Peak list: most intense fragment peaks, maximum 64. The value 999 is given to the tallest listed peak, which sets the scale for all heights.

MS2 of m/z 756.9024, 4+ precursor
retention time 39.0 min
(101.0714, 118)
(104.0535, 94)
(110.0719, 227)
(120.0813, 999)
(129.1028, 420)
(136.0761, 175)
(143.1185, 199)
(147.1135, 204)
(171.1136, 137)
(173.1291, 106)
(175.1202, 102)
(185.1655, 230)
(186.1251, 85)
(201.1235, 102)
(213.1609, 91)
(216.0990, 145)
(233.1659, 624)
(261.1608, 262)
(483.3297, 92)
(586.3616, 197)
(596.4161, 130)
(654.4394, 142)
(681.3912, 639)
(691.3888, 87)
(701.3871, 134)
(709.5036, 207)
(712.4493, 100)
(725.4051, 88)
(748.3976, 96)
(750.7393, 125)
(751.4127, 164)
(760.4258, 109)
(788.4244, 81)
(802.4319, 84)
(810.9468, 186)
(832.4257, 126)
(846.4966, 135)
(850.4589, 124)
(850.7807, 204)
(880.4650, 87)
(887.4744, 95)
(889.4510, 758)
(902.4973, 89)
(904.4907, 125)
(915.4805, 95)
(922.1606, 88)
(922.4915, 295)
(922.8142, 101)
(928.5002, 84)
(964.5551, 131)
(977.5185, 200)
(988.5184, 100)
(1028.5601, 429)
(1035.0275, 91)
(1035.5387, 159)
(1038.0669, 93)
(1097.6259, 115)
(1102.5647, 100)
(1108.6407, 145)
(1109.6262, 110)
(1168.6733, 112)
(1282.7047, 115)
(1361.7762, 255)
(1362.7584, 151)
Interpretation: FLSQPFHVAETFTGTPGVYVKLEDTIK, 0.90
Modifications: none; Chemical formula: C142H214N32O41; Calculated mass: 3023.5644 Da; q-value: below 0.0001; From protein: ATP synthase subunit beta (atpD, Q72E04); Organism: Nitratidesulfovibrio vulgaris; Measured neutral mass: 3023.580 Da; Stretches of unproven order: F1-L2, S3-Q4, P5-F12, G14-T15, P16-V18, Y19-V20, K21-I26
Fragment ions: immonium F (120.0813); y12(2+) (681.3912); a2 (233.1659); y1-18 (129.1028); b2 (261.1608); y12 (1361.7762); immonium H (110.0719); y1 (147.1135); y15(2+) (810.9468); immonium Y (136.0761); y14-18(2+) (751.4127); y9 (1108.6407); y7 (846.4966); y6-17 (701.3871); b15(2+) (832.4257); y23(3+) (850.4589); immonium Q (101.0714); y14(2+) (760.4258); y25(3+) (922.1606); y15-17(2+) (802.4319)
Likely co-fragmented peptide: KAAVILISDGEANVGMDPVTAAK, charge 3, m/z 757.41; its peaks: b5 (483.3297); y6 (586.3616); b6 (596.4161); b7 (709.5036); y9 (889.4510); y10 (988.5184); b11 (1097.6259); y11 (1102.5647); b13 (1282.7047)

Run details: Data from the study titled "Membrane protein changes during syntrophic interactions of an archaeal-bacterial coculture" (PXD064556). Organisms in this study: Nitratidesulfovibrio vulgaris str. Hildenborough and Methanococcus maripaludis S2. Recorded for this sample: material: whole cells; medium: CCMA medium, anaerobic, 37 °C; time: stationary phase. Proteins were digested with trypsin. MS instrument: Orbitrap Exploris 480 | fragmentation: HCD.